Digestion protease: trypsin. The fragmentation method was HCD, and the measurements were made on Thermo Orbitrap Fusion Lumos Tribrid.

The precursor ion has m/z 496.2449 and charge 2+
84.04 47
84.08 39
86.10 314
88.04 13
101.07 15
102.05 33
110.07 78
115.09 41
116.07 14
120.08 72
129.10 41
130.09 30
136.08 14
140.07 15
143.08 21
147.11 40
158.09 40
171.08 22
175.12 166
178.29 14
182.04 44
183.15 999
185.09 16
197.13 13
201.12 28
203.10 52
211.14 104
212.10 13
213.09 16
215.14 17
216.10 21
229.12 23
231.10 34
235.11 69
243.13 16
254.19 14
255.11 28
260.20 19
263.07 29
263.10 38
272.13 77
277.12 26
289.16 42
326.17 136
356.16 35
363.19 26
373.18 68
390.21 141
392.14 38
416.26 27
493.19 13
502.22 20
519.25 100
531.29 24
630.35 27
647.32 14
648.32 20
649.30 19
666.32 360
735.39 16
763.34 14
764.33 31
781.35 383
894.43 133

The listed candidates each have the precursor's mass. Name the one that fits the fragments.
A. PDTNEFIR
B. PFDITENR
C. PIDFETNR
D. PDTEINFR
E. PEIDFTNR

Candidate C. For the b and y ions, the match counts are 4 for A, 4 for B, 9 for C, 4 for D and 4 for E.

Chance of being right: 99%
Annotation: 183.15 a2 | 781.35 y6 | 666.32 y5 | 86.10 L/I immonium | 175.12 y1 | 390.21 y3 | 326.17 b3 | 894.43 y7 | 211.14 b2 | 519.25 y4 | 272.13 y2-NH3 | 120.08 F immonium | 235.11 int(DF-CO) | 373.18 y3-NH3 | 203.10 int(ET-CO) | 84.04 E-H2O immonium | 289.16 y2 | 158.09 y1-NH3 | 392.14 int(DFE) | 263.10 int(DF) | 231.10 int(ET) | 102.05 E immonium | 764.33 y6-NH3 | 201.12 int(ID-CO) | 277.12 int(FE) | 229.12 int(ID) | 216.10 int(TN) | 502.22 y4-NH3 | 649.30 y5-NH3 | 213.09 int(ET-H2O) | 763.34 y6-H2O | 88.04 D immonium | 493.19 int(DFET)